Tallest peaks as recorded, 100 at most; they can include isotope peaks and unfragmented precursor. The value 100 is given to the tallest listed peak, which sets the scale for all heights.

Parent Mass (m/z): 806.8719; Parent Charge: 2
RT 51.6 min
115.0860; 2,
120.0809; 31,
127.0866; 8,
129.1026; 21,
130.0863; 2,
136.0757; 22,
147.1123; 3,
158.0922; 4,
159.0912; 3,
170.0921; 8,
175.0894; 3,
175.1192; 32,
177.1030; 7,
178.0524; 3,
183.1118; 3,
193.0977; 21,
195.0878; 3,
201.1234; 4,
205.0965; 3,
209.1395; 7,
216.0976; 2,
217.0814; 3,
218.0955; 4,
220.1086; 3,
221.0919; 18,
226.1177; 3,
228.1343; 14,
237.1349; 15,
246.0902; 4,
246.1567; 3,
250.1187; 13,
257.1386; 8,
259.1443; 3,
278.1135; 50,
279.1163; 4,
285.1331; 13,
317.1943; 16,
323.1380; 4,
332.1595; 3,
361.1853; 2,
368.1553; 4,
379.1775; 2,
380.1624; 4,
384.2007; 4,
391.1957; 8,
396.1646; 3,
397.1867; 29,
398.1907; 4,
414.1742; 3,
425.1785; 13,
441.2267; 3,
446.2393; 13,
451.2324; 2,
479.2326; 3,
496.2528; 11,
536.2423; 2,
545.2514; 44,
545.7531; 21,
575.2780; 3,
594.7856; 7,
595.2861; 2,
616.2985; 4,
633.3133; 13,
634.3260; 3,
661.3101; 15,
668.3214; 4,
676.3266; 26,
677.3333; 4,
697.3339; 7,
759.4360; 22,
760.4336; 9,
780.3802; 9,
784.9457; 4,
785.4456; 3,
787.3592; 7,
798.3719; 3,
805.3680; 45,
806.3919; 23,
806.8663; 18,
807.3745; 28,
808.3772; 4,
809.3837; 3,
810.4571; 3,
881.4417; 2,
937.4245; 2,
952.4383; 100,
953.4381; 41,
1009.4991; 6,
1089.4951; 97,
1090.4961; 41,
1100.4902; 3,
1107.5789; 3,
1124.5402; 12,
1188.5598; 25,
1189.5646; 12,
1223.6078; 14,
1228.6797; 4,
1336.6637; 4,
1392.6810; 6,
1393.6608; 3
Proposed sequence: GYGFVHFETEEAAR
Match probability: 0.99
Alternative assignments: -
Modifications: none | Mass error: -1.6 ppm | Matched intensity: 68% | Bond coverage: 11 of 13 | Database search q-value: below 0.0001 | Order not fixed by the main ion series: G1-Y2, F7-E8
Fragment assignments: 175.1192 = y1 | 246.1567 = y2 | 317.1943 = y3 | 446.2393 = y4 | 575.2780 = y5 | 676.3266 = y6 | 952.4383 = y8 | 1089.4951 = y9 | 545.2514 = y9++ | 1188.5598 = y10 | 594.7856 = y10++ | 668.3214 = y11++ | 221.0919 = b2 | 278.1135 = b3 | 425.1785 = b4 | 661.3101 = b6 | 937.4245 = b8 | 158.0922 = y1-NH3 | 787.3592 = y7-H2O | 536.2423 = y9-H2O++ | 193.0977 = a2 | 250.1187 = a3 | 397.1867 = a4 | 633.3133 = a6 | 177.1030 = int(GF-CO) | 205.0965 = int(GF) | 209.1395 = int(VH-CO) | 237.1349 = int(VH) | 257.1386 = int(HF-CO) | 285.1331 = int(HF) | 384.2007 = int(FVH) | 396.1646 = int(HFE-H2O) | 414.1742 = int(HFE) | 441.2267 = int(GFVH) | 120.0809 = F immonium | 136.0757 = Y immonium | 279.1163 = b3 iso1 | 398.1907 = a4 iso1 | 545.7531 = y9++ iso1 | 595.2861 = y10++ iso1 | 677.3333 = y6 iso1 | 953.4381 = y8 iso1 | 1090.4961 = y9 iso1 | 1189.5646 = y10 iso1

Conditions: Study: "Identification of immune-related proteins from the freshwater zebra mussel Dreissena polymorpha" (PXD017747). This sample is of Dreissena polymorpha origin. The digestion used trypsin. Acquired on Q Exactive HF.